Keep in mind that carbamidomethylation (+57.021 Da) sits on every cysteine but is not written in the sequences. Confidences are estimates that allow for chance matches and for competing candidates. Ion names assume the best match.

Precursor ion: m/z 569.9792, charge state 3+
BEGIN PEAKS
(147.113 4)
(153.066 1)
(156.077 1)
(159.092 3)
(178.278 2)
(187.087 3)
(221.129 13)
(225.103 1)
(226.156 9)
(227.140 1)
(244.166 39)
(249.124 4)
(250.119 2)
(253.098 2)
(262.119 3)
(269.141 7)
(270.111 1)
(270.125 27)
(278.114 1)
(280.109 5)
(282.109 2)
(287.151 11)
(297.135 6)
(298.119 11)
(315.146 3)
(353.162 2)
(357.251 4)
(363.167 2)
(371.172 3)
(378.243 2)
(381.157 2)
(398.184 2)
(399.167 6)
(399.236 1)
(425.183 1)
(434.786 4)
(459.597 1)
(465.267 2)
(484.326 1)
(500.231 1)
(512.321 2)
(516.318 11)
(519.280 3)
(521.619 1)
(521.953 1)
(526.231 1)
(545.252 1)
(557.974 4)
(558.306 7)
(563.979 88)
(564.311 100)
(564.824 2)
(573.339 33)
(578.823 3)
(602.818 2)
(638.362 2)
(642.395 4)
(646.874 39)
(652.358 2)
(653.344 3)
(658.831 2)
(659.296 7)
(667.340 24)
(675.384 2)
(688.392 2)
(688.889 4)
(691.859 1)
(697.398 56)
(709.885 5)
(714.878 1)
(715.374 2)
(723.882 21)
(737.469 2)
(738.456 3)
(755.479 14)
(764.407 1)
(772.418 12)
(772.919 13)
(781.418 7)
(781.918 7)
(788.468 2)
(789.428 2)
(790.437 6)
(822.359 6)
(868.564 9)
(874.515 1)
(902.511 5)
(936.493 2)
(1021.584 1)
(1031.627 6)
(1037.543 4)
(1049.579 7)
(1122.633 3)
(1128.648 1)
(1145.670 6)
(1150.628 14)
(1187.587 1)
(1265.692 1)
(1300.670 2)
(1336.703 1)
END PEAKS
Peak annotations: y1 = 147.113, y2 = 244.166, y3 = 357.251, y5 = 642.395, y6 = 755.479, y6^2 = 378.243, y7 = 868.564, y7^2 = 434.786, y8 = 1031.627, y8^2 = 516.318, y9 = 1145.670, y9^2 = 573.339, y10^2 = 646.874, y11^2 = 697.398, y11^3 = 465.267, y12^2 = 790.437, b2 = 315.146, b12^2 = 781.418, y2-H2O = 226.156, y2-NH3 = 227.140, y6-H2O = 737.469, y6-NH3 = 738.456, y9-NH3 = 1128.648, y9-NH3^2 = 564.824, y10-NH3^2 = 638.362, y11-H2O^2 = 688.392, y11-NH3^2 = 688.889, y12-NH3^2 = 781.918, b2-H2O = 297.135, b2-NH3 = 298.119, b3-H2O = 398.184, b3-NH3 = 399.167, b4-H2O = 545.252, b5-H2O = 659.296, b6-H2O = 822.359, b9-H2O^2 = 602.818, b10-H2O^2 = 667.340, b11-H2O^2 = 723.882, a2 = 287.151, p-H2O^3 = 563.979, int TF-CO = 221.129, int TF = 249.124, int NY-CO = 250.119, int FN = 262.119, int NY = 278.114, int TFN = 363.167, int LRE = 399.236, int FNY = 425.183, int ILRE = 512.321, int TFNY = 526.231, imm W = 159.092, p-H2O^3 isotope = 564.311
Top candidate: QWTFNYILRELPK, probability 99%
PTMs: none; Chemical formula: C82H122N20O20; Theoretical neutral mass: 1706.9144 Da; Precursor mass error: +0.8 ppm; Intensity explained: 78%; Bonds covered: 11 of 12; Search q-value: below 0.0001; Protein: Rab-like protein 6 (RABL6, Q3YEC7); Residues: 152-164; Taxon: Homo sapiens

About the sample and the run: The study's record names Homo sapiens and Mus musculus. The sample: genotype: JMJD5 wild type. The protease here was trypsin. Peptides were fragmented with HCD and the spectra were recorded on Orbitrap Fusion Lumos.